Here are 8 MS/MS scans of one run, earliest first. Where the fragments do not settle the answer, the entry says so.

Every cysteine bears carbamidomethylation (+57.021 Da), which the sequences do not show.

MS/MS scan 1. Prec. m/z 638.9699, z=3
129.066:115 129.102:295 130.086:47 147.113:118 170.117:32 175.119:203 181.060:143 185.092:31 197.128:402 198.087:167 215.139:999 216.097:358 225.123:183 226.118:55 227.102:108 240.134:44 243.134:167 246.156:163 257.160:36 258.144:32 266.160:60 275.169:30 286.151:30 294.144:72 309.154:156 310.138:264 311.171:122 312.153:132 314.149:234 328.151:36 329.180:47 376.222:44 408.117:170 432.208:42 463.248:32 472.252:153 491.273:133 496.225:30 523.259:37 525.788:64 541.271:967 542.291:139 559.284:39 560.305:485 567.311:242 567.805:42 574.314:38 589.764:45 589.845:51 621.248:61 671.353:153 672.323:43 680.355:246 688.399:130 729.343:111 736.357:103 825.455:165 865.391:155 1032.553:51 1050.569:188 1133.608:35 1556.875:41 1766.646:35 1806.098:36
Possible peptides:
1. EISQPET[Phospho]PQHKPSTQK | 99%
Chemical formula: C78H128N23O31P
Matched intensity: 48%
Bond coverage: 10 of 15
Protein match: DNA primase large subunit (Prim2, P33610)
Matched peaks: a2 (215.139); y5 (560.305); y1-18 (129.102); y12-98^2 (680.355); y10-98^2 (567.311); y9 (1050.569); b2-18 (225.123); int(PET[Phospho]) (408.117); b2 (243.134); y7 (825.455); y5-18 (542.291); int(PQHK) (491.273); b3-18 (312.153); y6 (688.399); int(ISQ-18) (311.171); y1 (147.113); y12^2 (729.343); y9^2 (525.788); y9-18 (1032.553); y1-17 (130.086); int(ISQ) (329.180); y3 (376.222); y2-18 (257.160); y10-98 (1133.608); y2-17 (258.144); y4 (463.248); y2 (275.169)

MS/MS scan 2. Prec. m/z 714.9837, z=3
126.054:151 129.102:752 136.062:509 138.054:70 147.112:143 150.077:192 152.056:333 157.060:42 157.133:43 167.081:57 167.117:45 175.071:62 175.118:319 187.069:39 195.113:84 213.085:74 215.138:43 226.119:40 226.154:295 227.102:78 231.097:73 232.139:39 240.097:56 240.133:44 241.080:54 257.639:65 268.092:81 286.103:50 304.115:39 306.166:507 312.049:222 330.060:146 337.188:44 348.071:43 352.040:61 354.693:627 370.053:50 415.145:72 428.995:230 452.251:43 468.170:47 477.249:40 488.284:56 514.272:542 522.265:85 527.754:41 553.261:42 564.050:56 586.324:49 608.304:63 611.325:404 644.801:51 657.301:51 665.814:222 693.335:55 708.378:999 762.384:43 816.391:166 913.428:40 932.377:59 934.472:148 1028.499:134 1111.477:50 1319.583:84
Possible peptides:
1. DSTEAPKPESS[Phospho]PEPPPGQGR | 45%
2. DSTEAPKPES[Phospho]SPEPPPGQGR | 45%
Localization is not certain.
Matched peaks under the best match: y7 (708.378); y7^2 (354.693); y5 (514.272); y6^2 (306.166); y6 (611.325); y1 (175.118); int(PK) (226.154); y9 (934.472); int(PP) (195.113); int(PE) (227.102); int(TE-18) (213.085); int(TE) (231.097); b4-18 (415.145); y5^2 (257.639); a2 (175.071); b3-18 (286.103); int(PP-28) (167.117); int(PKPE) (452.251); b3 (304.115); y2 (232.139)

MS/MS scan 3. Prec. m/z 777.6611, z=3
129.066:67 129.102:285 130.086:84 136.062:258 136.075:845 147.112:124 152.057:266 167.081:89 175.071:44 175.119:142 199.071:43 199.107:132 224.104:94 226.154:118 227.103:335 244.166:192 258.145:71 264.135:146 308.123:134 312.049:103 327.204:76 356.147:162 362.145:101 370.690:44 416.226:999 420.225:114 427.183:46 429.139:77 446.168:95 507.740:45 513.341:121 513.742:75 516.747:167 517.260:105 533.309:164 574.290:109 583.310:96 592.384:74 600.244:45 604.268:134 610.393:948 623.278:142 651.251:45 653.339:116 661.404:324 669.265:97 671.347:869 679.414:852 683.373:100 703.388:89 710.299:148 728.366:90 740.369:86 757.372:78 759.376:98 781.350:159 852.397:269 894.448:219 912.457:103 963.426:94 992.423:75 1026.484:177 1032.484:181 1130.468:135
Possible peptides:
1. SSPKEEVAS[Phospho]EPEEAASPTT[Phospho]PK | 85%
2. SSPKEEVAS[Phospho]EPEEAASPT[Phospho]TPK | 5%
Localization is not certain.
Chemical formula: C91H149N23O44P2
Matched intensity: 18%
Bond coverage: 8 of 20
Protein match: Nucleolar protein 56 (Nop56, Q9D6Z1)
Matched peaks under the best match: y1-18 (129.102); y8 (852.397); y2 (244.166); b10-98 (1026.484); y7 (781.350); y5 (623.278); y11^2 (604.268); y1 (147.112); y2-18 (226.154); y7-98 (683.373); y9-18 (963.426); y1-17 (130.086); b7 (757.372); y3-98 (327.204); b10-98^2 (513.742); b2 (175.071)

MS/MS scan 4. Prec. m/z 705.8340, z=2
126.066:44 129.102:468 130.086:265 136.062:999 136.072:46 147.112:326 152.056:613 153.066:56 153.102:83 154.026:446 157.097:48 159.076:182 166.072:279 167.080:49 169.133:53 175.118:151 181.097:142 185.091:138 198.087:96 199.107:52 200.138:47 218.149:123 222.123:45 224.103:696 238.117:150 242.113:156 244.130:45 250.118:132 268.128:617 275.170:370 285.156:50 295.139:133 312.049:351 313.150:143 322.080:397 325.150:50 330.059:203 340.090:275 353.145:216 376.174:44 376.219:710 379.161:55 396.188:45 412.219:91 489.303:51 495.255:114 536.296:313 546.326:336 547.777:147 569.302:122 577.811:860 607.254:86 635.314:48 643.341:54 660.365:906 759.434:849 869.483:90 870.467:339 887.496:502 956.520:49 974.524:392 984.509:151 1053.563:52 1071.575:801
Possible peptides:
1. AST[Phospho]PSQVNGITGAK | 98%
Chemical formula: C55H96N17O24P
Matched intensity: 60%
Bond coverage: 12 of 13
Protein match: Myb-binding protein 1A (Mybbp1a, Q7TPV4)
Matched peaks: y7 (660.365); y12-98^2 (577.811); y8 (759.434); y11 (1071.575); y4 (376.219); y9 (887.496); y1-18 (129.102); b3-18 (322.080); y10 (974.524); y3 (275.170); y9-17 (870.467); y6 (546.326); y1 (147.112); y11^2 (536.296); b3 (340.090); y1-17 (130.086); b2 (159.076); b3-98 (242.113); int(PSQ) (313.150); int(PS) (185.091); int(PSQ-18) (295.139); y2 (218.149); int(PSQV) (412.219); y9-18 (869.483); y7-17 (643.341); y11-18 (1053.563); y5 (489.303); int(NGI) (285.156); int(PS-18) (167.080); y10-18 (956.520); int(PS-28) (157.097); y2-18 (200.138)

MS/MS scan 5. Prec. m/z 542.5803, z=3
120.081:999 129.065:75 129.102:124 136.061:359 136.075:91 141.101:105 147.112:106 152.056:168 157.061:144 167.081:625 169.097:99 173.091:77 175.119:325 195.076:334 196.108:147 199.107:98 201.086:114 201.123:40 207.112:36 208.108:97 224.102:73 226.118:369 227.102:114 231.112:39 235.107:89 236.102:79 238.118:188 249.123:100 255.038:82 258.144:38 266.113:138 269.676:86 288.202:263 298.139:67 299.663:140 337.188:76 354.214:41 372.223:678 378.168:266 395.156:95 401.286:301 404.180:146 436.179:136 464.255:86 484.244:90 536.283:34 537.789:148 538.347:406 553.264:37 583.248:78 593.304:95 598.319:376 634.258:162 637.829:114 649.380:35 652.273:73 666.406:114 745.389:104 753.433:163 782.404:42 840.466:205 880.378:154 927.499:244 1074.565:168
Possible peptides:
1. SS[Phospho]PAEFSSSQHLLR | 75%
2. S[Phospho]SPAEFSSSQHLLR | 20%
Localization is not certain.
Protein match: GRB2-associated-binding protein 2 (Gab2, Q9Z1S8)
Matched peaks under the best match: Imm-F (120.081); y4 (538.347); y1 (175.119); y3 (401.286); y2 (288.202); y8 (927.499); y7 (840.466); y9 (1074.565); y6 (753.433); y9^2 (537.789); b2-98 (157.061); y11^2 (637.829); y5 (666.406); y10-18^2 (593.304); y8^2 (464.255); y4^2 (269.676); b2 (255.038); int(PAE) (298.139); y5-17 (649.380)

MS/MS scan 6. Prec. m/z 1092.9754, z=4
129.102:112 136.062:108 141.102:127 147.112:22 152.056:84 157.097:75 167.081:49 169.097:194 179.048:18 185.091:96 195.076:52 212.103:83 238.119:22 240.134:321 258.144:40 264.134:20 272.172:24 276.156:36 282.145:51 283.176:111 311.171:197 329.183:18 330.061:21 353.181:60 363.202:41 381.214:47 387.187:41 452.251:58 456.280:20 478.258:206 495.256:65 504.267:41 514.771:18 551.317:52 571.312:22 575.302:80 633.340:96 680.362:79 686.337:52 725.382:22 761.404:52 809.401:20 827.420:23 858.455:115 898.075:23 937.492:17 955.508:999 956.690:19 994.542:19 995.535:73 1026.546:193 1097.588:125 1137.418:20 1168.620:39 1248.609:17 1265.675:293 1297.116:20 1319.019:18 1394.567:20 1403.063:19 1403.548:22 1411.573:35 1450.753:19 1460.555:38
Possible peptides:
1. VKLDDDS[Phospho]EEDEESRECQESTSSVANPSPAAAPPSVAVEEK | 50%
2. VKLDDDSEEDEES[Phospho]RECQESTSSVANPSPAAAPPSVAVEEK | 20%
3. VKLDDDSEEDEESRECQES[Phospho]TSSVANPSPAAAPPSVAVEEK | 5%
4. VKLDDDSEEDEESRECQESTS[Phospho]SVANPSPAAAPPSVAVEEK | 5%
5. anything else | 20%
Localization is not certain.
Matched peaks under the best match: y9 (955.508); int(PAA) (240.134); y13 (1265.675); y9^2 (478.258); int(PAAA) (311.171); int(PA) (169.097); y10 (1026.546); int(PA-28) (141.102); y11 (1097.588); y8 (858.455); y1-18 (129.102); int(PS) (185.091); y13^2 (633.340); int(NP) (212.103); y5 (575.302); int(PS-28) (157.097); int(PSPAAA) (495.256); int(PSPA) (353.181); int(PPSVA) (452.251); int(PPSVAV) (551.317); y7 (761.404); b6 (686.337); int(PSP) (282.145); int(PS-18) (167.081); int(PPSV) (381.214); y3-18 (387.187); y4 (504.267); y2-18 (258.144); y12 (1168.620); b25^2 (1460.555); y2 (276.156); b25-98^2 (1411.573); y1 (147.112); b24^2 (1403.548); b5 (571.312); y15^2 (725.382); int(PSP-18) (264.134); b18^2 (1137.418); b4 (456.280); y17-17^2 (809.401); y9-18 (937.492)

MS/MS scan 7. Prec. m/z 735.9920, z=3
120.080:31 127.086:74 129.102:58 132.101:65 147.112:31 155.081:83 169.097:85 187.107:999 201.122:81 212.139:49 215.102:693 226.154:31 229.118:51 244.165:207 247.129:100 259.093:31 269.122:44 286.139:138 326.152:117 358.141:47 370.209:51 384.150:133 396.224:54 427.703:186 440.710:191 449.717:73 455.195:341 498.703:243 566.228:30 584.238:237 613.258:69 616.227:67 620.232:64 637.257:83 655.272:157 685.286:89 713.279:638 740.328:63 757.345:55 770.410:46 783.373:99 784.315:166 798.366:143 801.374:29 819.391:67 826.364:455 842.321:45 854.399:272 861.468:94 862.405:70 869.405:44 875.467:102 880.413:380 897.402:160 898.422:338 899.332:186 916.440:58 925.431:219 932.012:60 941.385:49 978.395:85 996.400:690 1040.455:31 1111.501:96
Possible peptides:
1. DVAPPMEEEIVPGNDTTS[Phospho]PK | 80%
2. DVAPPMEEEIVPGNDTT[Phospho]SPK | 10%
3. DVAPPMEEEIVPGNDT[Phospho]TSPK | 10%
Localization is not certain.
Protein match: Microtubule-associated protein 4 (Map4, P27546)
Matched peaks under the best match: a2 (187.107); b2 (215.102); y9 (996.400); int(PPMEEE) (713.279); int(PPME) (455.195); y9-98 (898.422); y9^2 (498.703); int(PPMEE) (584.238); y2 (244.165); b3 (286.139); int(PGND) (384.150); int(PPM) (326.152); b10 (1111.501); y9-18 (978.395); y9-98^2 (449.717); y5 (613.258); int(PMEEE) (616.227); b7 (740.328); y1-18 (129.102); int(PME) (358.141); y7 (842.321); int(PGN) (269.122); y2-18 (226.154); y1 (147.112); y8-98 (801.374)

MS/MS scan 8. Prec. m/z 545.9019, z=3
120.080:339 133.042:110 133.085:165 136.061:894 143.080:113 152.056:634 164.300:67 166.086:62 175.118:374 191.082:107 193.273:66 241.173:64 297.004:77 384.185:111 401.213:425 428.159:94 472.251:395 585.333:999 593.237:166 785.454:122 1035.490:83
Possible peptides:
1. S[Phospho]MSSAFCSLLAPER | 40%
2. SMS[Phospho]SAFCSLLAPER | 25%
3. SMSS[Phospho]AFCSLLAPER | 25%
Localization is not certain.
Protein match: Ras and Rab interactor 1 (Rin1, Q921Q7)
Matched peaks under the best match: y5 (585.333); y3 (401.213); y4 (472.251); y1 (175.118); Imm-F (120.080); b6-98 (593.237); y7 (785.454); y3-17 (384.185); Imm-C(cam) (133.042)

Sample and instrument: Material from Mus musculus was analysed. Conditions of this sample: extract: phosphopeptides (titanium dioxide enrichment). Proteolytic enzyme: trypsin. MS/MS acquired on Q Exactive.